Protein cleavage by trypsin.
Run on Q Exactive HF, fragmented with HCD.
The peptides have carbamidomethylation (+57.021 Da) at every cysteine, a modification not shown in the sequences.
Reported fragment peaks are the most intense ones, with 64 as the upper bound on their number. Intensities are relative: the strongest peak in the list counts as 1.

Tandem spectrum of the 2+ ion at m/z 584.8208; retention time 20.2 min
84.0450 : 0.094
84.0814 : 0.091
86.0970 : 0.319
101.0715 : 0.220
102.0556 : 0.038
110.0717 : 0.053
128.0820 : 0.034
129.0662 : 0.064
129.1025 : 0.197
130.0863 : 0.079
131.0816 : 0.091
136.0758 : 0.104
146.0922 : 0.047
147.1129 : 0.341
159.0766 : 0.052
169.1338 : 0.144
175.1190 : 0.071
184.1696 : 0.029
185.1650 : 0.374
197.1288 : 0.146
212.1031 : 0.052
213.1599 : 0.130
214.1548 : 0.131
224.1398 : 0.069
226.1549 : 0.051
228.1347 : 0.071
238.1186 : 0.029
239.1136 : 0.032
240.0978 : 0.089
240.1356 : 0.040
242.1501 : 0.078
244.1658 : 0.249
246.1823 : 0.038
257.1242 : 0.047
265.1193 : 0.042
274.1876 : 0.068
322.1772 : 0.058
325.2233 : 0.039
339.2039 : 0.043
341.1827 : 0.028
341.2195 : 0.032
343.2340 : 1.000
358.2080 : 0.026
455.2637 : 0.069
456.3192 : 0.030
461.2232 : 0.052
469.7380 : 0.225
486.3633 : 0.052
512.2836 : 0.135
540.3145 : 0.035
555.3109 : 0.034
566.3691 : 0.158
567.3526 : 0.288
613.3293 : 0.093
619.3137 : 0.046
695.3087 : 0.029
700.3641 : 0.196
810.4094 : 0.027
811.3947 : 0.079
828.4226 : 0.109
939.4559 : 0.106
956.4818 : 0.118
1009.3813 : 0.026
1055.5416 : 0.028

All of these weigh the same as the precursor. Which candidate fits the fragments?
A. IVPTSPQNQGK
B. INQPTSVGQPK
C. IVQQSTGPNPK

IVQQSTGPNPK, option C.

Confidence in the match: confident, 99%
Ions assigned: 147.1129 (y1) | 244.1658 (y2) | 358.2080 (y3) | 455.2637 (y4) | 512.2836 (y5) | 613.3293 (y6) | 700.3641 (y7) | 828.4226 (y8) | 956.4818 (y9) | 1055.5416 (y10) | 213.1599 (b2) | 341.2195 (b3) | 129.1025 (y1-H2O) | 130.0863 (y1-NH3) | 226.1549 (y2-H2O) | 341.1827 (y3-NH3) | 810.4094 (y8-H2O) | 811.3947 (y8-NH3) | 939.4559 (y9-NH3) | 469.7380 (y9-H2O²⁺) | 185.1650 (a2) | 84.0450 (immonium Q-NH3) | 84.0814 (immonium K-NH3) | 86.0970 (immonium L/I) | 101.0715 (immonium Q)